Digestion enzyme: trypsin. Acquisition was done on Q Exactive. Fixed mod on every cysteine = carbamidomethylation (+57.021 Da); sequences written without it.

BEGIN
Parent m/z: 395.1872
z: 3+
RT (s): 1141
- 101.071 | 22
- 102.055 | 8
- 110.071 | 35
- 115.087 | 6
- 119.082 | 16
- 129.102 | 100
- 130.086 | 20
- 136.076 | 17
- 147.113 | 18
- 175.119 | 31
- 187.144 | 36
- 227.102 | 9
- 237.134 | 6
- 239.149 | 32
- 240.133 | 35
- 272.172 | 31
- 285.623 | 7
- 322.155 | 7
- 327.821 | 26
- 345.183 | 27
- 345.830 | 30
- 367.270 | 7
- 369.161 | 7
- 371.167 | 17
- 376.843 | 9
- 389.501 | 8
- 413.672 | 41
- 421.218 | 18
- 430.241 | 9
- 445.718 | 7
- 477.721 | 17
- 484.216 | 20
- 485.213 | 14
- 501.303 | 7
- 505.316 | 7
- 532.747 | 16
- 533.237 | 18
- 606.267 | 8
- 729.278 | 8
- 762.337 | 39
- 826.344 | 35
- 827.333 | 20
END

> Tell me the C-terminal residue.
Residue: arginine (R).

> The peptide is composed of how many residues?
Peptide length = 9 residues.

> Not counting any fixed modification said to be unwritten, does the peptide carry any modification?
Yes, namely oxidation on M8.

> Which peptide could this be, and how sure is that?
TQKPEDYM(ox)R
Estimated confidence: 90%

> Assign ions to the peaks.
immonium Q 101.071; immonium E 102.055; immonium Y 136.076; y1 175.119; y2 322.155; y6^2+ 413.672; y3-CH4SO 421.218; y7-CH4SO^2+ 445.718; y7^2+ 477.721; y3 485.213; y8-H2O^2+ 532.747; y8-NH3^2+ 533.237; y5 729.278; y6-CH4SO 762.337; y6 826.344